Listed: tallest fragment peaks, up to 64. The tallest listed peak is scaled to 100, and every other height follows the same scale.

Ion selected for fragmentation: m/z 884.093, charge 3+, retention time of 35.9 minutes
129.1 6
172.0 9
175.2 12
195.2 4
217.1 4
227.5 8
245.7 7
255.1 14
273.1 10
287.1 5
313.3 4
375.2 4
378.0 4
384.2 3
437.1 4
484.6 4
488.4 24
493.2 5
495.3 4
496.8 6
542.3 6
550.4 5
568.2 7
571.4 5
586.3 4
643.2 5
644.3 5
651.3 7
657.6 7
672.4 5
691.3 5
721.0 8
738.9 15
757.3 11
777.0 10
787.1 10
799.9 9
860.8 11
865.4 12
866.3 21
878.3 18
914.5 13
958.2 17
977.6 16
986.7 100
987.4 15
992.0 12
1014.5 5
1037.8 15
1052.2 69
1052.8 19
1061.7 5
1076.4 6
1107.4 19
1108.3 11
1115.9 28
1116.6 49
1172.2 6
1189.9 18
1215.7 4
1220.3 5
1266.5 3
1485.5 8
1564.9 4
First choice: GNTFQMGSSSTHTRPTGSNVDSLLR
Reliability: 99%
Mods: none; Formula: C108H176N36O40S; Theoretical neutral mass: 2649.2565 Da; Explained intensity: 53%; Bonds covered: 11 of 24; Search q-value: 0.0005; Measured neutral mass: 2649.257 Da; Residues whose order the peaks leave open: G1-N2, S9-T11, H12-P15, T16-D21, S22-L24
Assignments: 175.2 (y1); 488.4 (y4); 1061.7 (y10); 777.0 (y14²⁺); 914.5 (y17²⁺); 958.2 (y18²⁺); 986.7 (y19²⁺); 1052.2 (y20²⁺); 1115.9 (y21²⁺); 1189.9 (y22²⁺); 172.0 (b2); 273.1 (b3); 384.2 (y3-NH3); 586.3 (y5-NH3); 977.6 (y19-H2O²⁺); 255.1 (b3-H2O); 651.3 (a6); 865.4 (y24³⁺ or b17-H2O²⁺); 1107.4 (y21-H2O²⁺ or y21-NH3²⁺); 878.3 (precursor-H2O³⁺)

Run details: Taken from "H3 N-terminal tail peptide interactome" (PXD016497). The sample was taken from Xenopus laevis. Conditions of this sample: material: egg extract; extract: biotinylated H3.3 N-terminal tail peptide pull-down, streptavidin beads. The digestion used trypsin. Acquisition: HCD on Orbitrap Fusion. The fragment scans are low resolution (about ±0.5 m/z).